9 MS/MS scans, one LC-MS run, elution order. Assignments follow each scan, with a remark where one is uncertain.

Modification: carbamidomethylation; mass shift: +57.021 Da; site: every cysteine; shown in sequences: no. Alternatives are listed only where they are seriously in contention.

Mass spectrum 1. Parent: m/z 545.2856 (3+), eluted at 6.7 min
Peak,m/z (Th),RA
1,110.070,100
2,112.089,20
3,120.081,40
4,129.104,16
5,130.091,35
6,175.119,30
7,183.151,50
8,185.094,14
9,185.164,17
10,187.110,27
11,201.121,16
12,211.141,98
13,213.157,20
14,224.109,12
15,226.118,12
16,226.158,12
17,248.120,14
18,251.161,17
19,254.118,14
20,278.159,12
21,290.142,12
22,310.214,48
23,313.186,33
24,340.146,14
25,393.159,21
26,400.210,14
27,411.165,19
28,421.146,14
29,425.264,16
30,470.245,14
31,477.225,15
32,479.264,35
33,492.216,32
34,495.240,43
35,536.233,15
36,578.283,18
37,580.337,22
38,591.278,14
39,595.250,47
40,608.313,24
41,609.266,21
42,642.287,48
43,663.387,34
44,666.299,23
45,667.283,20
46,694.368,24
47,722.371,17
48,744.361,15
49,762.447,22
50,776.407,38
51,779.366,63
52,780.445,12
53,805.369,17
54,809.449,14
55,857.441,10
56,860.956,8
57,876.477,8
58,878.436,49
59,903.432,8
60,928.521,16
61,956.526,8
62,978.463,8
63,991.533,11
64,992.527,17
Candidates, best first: none found

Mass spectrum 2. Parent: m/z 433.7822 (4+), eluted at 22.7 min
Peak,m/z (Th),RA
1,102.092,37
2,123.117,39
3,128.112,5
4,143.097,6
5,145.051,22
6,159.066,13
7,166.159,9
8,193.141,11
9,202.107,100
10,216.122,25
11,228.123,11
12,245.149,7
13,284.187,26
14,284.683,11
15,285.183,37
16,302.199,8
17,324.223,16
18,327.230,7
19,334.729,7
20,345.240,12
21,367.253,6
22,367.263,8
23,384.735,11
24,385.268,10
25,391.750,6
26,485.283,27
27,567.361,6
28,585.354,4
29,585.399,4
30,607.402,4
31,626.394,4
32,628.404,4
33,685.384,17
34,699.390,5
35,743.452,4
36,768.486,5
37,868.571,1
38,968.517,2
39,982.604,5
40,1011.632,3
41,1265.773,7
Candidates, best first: unidentified

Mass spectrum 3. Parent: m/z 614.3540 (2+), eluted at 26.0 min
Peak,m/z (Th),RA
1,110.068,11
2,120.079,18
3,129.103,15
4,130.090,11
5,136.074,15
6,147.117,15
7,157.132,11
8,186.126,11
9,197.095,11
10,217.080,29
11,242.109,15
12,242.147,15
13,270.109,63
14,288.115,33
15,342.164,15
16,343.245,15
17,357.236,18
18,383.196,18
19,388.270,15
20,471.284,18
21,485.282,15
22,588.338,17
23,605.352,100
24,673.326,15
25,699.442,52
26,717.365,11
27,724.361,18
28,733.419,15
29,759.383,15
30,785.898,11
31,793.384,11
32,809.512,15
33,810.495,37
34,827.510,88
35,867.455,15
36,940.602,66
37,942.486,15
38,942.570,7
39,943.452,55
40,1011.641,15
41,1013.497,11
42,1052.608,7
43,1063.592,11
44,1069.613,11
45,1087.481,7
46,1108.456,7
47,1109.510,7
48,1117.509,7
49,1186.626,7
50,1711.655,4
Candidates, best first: no reliable match

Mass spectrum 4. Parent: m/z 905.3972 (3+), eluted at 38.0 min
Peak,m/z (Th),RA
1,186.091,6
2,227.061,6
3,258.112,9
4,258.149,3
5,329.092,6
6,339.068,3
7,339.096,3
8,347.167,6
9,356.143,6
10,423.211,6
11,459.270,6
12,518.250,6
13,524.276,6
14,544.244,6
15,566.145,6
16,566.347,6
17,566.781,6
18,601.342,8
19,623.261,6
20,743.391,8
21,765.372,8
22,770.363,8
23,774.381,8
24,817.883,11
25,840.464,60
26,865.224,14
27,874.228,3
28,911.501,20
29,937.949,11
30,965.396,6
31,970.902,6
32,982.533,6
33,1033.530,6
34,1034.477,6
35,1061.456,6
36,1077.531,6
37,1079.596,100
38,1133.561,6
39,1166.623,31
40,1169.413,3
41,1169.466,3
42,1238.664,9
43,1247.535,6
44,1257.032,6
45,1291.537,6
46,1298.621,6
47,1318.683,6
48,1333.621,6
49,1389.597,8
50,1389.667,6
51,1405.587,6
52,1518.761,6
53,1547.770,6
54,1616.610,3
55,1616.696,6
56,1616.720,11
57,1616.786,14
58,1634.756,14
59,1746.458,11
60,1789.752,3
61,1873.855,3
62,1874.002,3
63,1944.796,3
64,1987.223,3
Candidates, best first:
* MNTSNGM(+15.99)ISAPSSSS(+79.97)SPAANPQSPGIK, probability 15%
* M(+15.99)NTSNGMISAPSSSS(+79.97)SPAANPQSPGIK, probability 10%
* M(+15.99)NTSNGMIS(+79.97)APSSSSSPAANPQSPGIK, probability 10%
* M(+15.99)NTSNGMISAPS(+79.97)SSSSPAANPQSPGIK, probability 5%
* another sequence or form, probability 60%
These differ only in where the modification sits.
Fragment matches for the leading candidate: 840.46 -> y8, 911.50 -> y9 +A, 982.53 -> y10 +A, 1079.60 -> y11 +P, 1166.62 -> y12 +S, 1333.62 -> y13 +S(+79.97)

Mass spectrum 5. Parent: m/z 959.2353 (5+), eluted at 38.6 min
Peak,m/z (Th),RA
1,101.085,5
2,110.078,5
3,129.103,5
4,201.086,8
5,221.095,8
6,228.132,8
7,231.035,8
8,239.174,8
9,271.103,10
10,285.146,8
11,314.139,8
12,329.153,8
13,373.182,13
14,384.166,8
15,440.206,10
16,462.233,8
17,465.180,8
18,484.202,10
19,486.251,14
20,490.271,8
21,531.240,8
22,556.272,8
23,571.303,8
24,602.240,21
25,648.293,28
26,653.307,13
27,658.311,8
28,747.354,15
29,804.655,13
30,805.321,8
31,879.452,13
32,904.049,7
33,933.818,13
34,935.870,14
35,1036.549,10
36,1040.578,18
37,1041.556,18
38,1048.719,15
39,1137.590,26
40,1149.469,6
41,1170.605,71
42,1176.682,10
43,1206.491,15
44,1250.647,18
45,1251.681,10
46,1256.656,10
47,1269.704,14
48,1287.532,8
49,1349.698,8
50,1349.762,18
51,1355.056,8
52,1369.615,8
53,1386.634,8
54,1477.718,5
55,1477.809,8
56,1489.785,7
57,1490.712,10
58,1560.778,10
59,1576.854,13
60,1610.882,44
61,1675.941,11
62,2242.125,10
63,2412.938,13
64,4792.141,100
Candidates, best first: unidentified

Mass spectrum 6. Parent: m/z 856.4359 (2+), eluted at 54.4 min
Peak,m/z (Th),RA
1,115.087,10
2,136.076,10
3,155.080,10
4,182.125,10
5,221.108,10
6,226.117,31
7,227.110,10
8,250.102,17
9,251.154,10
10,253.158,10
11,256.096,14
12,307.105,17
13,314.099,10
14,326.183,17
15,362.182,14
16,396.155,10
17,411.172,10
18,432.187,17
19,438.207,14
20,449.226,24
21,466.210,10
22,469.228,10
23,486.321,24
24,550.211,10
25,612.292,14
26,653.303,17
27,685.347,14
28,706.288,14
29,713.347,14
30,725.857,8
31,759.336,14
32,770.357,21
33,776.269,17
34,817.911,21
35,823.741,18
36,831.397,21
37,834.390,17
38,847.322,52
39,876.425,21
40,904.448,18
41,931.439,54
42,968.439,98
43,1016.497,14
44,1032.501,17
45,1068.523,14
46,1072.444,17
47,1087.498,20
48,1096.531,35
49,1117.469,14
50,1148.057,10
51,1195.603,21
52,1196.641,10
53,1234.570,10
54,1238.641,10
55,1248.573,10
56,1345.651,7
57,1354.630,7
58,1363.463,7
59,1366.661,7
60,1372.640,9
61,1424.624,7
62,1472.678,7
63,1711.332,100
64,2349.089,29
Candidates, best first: no confident match

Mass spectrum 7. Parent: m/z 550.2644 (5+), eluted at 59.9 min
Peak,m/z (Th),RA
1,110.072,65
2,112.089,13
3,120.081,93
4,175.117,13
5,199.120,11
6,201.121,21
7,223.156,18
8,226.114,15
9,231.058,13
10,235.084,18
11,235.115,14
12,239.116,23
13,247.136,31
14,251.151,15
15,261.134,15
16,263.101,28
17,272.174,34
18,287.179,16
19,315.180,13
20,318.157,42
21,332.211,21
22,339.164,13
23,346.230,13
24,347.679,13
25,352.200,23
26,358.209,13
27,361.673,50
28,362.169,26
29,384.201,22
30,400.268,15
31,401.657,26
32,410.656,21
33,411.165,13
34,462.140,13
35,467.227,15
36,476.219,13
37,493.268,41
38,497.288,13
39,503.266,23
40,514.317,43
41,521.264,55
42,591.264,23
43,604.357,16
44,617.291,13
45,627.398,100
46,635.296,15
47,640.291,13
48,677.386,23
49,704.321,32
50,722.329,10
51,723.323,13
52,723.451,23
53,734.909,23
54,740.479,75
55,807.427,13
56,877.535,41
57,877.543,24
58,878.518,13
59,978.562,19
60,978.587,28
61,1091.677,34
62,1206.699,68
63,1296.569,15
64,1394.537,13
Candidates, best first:
* RSAS(+79.97)HNSLSGSDDFDLTHLLNKPR, probability 85%
* RS(+79.97)ASHNSLSGSDDFDLTHLLNKPR, probability 15%
These differ only in where the modification sits.
Fragment matches for the leading candidate: 175.12 -> y1 +R, 272.17 -> y2 +P, 400.27 -> y3 +K, 514.32 -> y4 +N, 627.40 -> y5 +L, 740.48 -> y6 +L, 877.54 -> y7 +H, 978.59 -> y8 +T, 1091.68 -> y9 +L, 1206.70 -> y10 +D, 677.39 -> y11^2 +F, 734.91 -> y12^2 +D, 315.18 -> b3 +RSA, 410.66 -> b7^2, 1394.54 -> b13, 497.29 -> y4-NH3, 723.45 -> y6-NH3, 384.20 -> b4-H3PO4, 521.26 -> b5-H3PO4, 261.13 -> b5-H3PO4^2, 635.30 -> b6-H3PO4, 318.16 -> b6-H3PO4^2, 722.33 -> b7-H3PO4, 361.67 -> b7-H3PO4^2, 401.66 -> b7-H2O^2, 591.26 -> b12-H3PO4^2, 1296.57 -> b13-H3PO4, 287.18 -> a3, 223.16 -> HL-CO internal, 239.12 -> TH internal, 251.15 -> HL internal, 263.10 -> DF internal, 352.20 -> LTH internal, 467.23 -> DLTH internal, 110.07 -> imm H, 120.08 -> imm F

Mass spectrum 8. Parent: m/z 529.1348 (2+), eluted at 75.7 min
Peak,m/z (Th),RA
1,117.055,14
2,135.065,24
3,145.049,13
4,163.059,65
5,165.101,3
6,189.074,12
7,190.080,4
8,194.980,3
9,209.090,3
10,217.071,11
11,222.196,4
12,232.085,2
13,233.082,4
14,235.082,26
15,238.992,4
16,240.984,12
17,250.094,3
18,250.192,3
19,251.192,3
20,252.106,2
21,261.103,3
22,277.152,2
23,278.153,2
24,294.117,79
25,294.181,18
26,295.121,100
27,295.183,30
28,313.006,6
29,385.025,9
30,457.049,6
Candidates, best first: none found

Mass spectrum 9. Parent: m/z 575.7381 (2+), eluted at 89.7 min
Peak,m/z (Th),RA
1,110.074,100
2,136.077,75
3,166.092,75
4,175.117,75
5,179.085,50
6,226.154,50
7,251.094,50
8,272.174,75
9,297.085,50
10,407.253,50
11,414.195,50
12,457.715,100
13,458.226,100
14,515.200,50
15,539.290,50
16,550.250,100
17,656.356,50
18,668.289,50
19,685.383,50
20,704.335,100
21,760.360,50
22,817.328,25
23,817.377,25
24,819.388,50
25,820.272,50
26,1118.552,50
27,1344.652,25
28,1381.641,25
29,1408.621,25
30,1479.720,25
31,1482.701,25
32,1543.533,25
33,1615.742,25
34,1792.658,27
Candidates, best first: no confident match

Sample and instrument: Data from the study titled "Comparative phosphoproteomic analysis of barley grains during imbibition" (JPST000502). Protease for the digest: trypsin. Analysis was carried out on TripleTOF 5600.